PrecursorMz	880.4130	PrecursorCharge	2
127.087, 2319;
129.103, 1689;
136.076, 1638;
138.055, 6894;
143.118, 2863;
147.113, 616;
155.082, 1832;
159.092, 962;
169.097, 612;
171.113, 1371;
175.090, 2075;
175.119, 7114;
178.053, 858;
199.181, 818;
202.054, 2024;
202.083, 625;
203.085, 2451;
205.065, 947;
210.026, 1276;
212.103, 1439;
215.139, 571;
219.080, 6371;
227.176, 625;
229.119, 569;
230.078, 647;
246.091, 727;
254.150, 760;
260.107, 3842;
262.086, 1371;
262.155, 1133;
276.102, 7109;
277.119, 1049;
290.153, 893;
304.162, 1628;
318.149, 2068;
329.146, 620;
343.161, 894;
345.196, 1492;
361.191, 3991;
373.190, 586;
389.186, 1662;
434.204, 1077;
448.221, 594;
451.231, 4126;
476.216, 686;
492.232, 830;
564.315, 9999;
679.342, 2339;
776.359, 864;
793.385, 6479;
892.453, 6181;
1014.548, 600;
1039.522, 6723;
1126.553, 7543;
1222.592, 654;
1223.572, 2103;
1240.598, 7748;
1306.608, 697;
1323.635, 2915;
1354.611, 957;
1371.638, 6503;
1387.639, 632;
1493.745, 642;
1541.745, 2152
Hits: unknown

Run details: Proteins were subjected to digestion with trypsin. Instrument: Q Exactive, HCD.